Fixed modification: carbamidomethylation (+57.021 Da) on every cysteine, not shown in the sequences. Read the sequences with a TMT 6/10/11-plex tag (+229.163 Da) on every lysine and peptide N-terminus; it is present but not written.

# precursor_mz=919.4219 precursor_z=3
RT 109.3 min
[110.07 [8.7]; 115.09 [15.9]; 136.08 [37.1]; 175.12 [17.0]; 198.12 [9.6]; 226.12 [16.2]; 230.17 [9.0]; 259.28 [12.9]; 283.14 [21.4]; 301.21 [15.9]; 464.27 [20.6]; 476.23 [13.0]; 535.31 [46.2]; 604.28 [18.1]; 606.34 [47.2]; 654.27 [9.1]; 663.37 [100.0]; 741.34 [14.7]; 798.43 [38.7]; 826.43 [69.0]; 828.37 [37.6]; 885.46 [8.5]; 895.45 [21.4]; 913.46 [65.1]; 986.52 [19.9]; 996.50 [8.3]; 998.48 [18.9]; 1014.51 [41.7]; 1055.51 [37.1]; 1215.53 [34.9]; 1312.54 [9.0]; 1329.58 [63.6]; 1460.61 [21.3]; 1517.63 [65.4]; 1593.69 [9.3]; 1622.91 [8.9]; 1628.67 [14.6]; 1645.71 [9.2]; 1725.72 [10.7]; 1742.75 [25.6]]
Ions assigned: 663.37 -> b5 | 826.43 -> b6 | 1517.63 -> y13 | 913.46 -> b7 | 1329.58 -> y11 | 606.34 -> b4 | 535.31 -> b3 | 1014.51 -> b8 | 798.43 -> a6 | 828.37 -> y6 | 136.08 -> immonium Y | 1055.51 -> y9 | 1215.53 -> y10 | 1742.75 -> y15 | 895.45 -> b7-18 | 283.14 -> internal-PQG | 1460.61 -> y12 | 464.27 -> b2 | 986.52 -> a8 | 998.48 -> y8 | 604.28 -> y4 | 175.12 -> y1 | 226.12 -> internal-PQ | 301.21 -> b1 | 741.34 -> y5 | 1628.67 -> y14-17 | 476.23 -> y3 | 1725.72 -> y15-17 | 198.12 -> internal-PQ-28 | 1645.71 -> y14 | 230.17 -> tag ion | 1312.54 -> y11-17 | 110.07 -> immonium H | 885.46 -> a7 | 996.50 -> b8-18
Peptide: AYAAGYSTPQGMNCGGISHQWDR
Conf.: secure, 99%
Next best: nothing close
Modified residues: only the fixed ones
Molecular formula: C115[13C]4H175N34[15N]O37S2
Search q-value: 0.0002
From protein: Chitin-binding type-4 domain-containing protein (MGAL_10B079766, A0A8B6HPZ3)
Protein positions: 28-50
Species: Mytilus galloprovincialis
Observed mass: 2755.244 Da
Residues the ladder does not order: G16-I17, W21-D22

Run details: Source species: Mytilus galloprovincialis. Conditions of this sample: run type: fraction series; material: gills; mixed conditions: control, solvent control (acetone) and TDCPP 10 µg/L at 7 and 28 days; extract: high pH reversed-phase peptide fraction; fraction: fraction 7. The peptides come from proteins digested with trypsin. The mass spectrometer used for acquisition was LTQ Orbitrap Elite.